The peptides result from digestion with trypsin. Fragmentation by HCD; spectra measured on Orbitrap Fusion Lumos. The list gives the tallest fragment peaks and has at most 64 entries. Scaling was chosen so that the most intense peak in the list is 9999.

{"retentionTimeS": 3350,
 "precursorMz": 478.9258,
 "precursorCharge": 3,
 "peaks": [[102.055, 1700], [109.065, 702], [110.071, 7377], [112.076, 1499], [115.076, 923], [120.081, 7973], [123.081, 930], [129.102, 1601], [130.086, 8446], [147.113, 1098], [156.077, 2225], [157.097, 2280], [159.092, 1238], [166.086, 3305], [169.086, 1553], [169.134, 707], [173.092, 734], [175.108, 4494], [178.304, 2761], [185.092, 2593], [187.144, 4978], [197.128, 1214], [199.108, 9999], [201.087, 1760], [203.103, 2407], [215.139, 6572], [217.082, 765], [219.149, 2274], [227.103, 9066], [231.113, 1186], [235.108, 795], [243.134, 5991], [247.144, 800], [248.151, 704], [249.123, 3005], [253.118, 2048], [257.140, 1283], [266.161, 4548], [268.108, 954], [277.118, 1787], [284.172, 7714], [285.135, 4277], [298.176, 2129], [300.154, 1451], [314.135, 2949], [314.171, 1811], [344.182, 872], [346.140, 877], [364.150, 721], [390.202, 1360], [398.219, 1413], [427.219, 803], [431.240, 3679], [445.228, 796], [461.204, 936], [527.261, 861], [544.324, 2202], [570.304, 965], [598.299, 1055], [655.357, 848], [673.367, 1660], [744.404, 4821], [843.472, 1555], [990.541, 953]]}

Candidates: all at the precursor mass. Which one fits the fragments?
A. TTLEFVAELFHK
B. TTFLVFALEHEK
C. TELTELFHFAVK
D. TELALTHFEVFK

Answer A: TTLEFVAELFHK. b and y ions matched in the spectrum: 10 for A, 2 for B, 4 for C and 3 for D.

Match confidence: secure, 99%
Assigned peaks: 102.055 = Imm-E; 110.071 = Imm-H; 120.081 = Imm-F; 129.102 = y1-H2O; 130.086 = y1-NH3; 147.113 = y1; 175.108 = a2; 185.092 = b2-H2O; 203.103 = b2; 266.161 = y2-H2O; 284.172 = y2; 298.176 = b3-H2O; 300.154 = internal-VAE; 314.171 = internal-AEL; 344.182 = internal-TLE; 390.202 = internal-LEF; 398.219 = internal-LFH; 427.219 = b4-H2O; 431.240 = y3; 445.228 = b4; 527.261 = internal-ELFH; 544.324 = y4; 655.357 = y5-H2O; 673.367 = y5; 744.404 = y6; 843.472 = y7; 990.541 = y8